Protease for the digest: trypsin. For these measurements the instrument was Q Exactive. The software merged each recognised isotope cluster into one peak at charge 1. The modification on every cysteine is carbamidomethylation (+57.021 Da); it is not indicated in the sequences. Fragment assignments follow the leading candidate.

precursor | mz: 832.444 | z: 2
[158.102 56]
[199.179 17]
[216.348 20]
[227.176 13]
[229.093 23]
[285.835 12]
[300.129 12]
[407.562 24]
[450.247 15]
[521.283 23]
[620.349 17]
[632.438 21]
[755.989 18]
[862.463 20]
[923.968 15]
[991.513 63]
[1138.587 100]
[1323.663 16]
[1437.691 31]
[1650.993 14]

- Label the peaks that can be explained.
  {"199.179": "a2", "227.176": "b2", "229.093": "int. NN", "300.129": "int. NNA", "450.247": "y3", "521.283": "y4", "620.349": "y5", "862.463": "y7", "991.513": "y8", "1138.587": "y9", "1323.663": "y11", "1437.691": "y12"}

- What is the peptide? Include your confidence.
  LLNNAFEELVAFQR - 99%

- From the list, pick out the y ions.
  y3, y4, y5, y7, y8, y9, y11 and y12.

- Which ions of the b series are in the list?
  b2.

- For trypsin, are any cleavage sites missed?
  Count: 0.

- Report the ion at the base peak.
  Assignment for m/z 1138.587: y9, i.e. the last 9 residues (FEELVAFQR), charge 1+.